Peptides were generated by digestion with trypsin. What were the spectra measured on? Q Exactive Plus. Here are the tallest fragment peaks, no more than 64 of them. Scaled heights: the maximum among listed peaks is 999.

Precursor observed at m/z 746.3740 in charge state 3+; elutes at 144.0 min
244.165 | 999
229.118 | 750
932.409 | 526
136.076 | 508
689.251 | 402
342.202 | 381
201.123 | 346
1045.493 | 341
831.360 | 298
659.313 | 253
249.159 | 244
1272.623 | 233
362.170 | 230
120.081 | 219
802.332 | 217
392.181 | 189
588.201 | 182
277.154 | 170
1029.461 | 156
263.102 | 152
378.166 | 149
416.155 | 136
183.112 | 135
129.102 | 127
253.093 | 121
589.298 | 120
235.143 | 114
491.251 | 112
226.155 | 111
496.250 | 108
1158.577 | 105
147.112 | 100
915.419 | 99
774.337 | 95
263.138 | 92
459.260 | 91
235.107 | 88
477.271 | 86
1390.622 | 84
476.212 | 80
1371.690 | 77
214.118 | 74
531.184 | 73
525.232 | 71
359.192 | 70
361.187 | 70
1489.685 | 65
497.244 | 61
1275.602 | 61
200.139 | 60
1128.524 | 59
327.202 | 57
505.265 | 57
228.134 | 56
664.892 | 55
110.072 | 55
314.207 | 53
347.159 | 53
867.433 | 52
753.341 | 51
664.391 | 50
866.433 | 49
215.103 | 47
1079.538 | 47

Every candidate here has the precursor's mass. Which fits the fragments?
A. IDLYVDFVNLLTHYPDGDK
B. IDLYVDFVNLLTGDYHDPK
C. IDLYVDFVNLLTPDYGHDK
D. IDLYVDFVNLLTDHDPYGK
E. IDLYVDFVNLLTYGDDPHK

Select B (IDLYVDFVNLLTGDYHDPK).

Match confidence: 99%
Annotation: 110.07 Imm-H; 120.08 Imm-F; 129.10 y1-H2O; 136.08 Imm-Y; 147.11 y1; 200.14 int NL-CO; 201.12 a2; 214.12 int VN; 215.10 int VD; 226.16 y2-H2O; 228.13 int NL; 229.12 b2; 235.11 int DF-CO; 235.14 int YV-CO; 244.17 y2; 249.16 int LY-CO; 253.09 int HD; 263.10 int DF; 263.14 int YV; 277.15 int LY; 314.21 a3; 327.20 int VNL; 342.20 b3; 359.19 y3; 361.19 int FVN; 362.17 int VDF; 378.17 int YVD; 392.18 int DLY; 416.16 int DYH; 476.21 int DFVN; 477.27 a4; 491.25 int DLYV; 496.25 y4; 505.27 b4; 525.23 int YVDF; 531.18 int DYHD; 659.31 y5; 774.34 y6; 831.36 y7; 866.43 b7; 867.43 b7+i; 932.41 y8; 1045.49 y9; 1079.54 b9; 1158.58 y10; 1272.62 y11; 1371.69 y12